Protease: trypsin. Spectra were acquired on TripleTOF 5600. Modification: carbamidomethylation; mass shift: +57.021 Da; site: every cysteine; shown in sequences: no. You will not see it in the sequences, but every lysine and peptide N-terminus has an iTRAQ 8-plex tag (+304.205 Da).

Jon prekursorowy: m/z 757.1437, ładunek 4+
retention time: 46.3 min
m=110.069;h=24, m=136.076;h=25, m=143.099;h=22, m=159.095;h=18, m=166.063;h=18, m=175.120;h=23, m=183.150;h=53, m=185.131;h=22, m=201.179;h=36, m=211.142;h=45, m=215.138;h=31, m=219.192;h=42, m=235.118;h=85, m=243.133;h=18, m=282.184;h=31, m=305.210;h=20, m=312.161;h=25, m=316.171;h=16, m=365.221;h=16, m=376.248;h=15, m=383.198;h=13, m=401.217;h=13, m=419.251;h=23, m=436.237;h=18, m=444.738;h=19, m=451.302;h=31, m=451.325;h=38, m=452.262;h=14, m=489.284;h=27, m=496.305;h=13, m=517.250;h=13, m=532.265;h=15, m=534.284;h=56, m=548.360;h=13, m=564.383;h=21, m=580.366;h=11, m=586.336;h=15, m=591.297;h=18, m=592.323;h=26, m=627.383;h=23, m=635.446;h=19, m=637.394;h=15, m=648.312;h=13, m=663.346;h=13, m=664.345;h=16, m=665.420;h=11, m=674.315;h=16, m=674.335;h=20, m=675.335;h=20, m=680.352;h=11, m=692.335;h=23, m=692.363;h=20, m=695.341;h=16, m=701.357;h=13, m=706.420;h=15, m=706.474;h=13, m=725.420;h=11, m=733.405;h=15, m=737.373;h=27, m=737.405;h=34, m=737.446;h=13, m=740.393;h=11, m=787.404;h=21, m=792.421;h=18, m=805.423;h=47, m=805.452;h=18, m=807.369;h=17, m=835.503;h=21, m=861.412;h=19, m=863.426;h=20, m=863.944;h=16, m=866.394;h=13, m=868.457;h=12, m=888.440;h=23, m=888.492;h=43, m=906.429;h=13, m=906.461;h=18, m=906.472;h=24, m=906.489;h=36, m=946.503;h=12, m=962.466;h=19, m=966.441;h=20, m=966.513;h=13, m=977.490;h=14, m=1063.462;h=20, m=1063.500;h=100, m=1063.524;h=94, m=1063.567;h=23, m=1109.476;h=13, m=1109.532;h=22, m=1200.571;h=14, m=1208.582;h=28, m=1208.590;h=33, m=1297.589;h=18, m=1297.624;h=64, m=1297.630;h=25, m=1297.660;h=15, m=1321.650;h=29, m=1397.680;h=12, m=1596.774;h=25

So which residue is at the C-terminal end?
Arginine, R.

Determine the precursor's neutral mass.
From (m/z − 1.00728) × 4 we get 3024.546 Da.

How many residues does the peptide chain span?
Number of residues: 27.

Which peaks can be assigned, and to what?
175.120,y1+
489.284,y5+
737.405,y7+
1063.524,y11+
532.265,y11++
1200.571,y12+
1297.630,y13+
863.426,y17++
419.251,b1+
534.284,b2+
591.297,b3+
692.363,b4+
805.423,b5+
906.489,b6+
1297.660,b23++
946.503,y19-H2O++
517.250,b2-NH3+
674.335,b4-H2O+
675.335,b4-NH3+
282.184,PLA internal
637.394,PLAIEL internal
110.069,imm. H

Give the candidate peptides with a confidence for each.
{"NDGTLTPLAIELSVPHPGGDTFGAVSR": 0.99}

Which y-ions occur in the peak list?
y1, y5, y7, y11, y12, y13 and y17.

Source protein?
Lipoxygenase (Ahy_A09g045487, A0A445BMH5), residues 468 to 494 (not unique: other genes encoding it, 4).

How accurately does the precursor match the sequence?
Calc. m/z 757.1529, error -12.1 ppm.

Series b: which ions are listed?
b1, b2, b3, b4, b5, b6 and b23.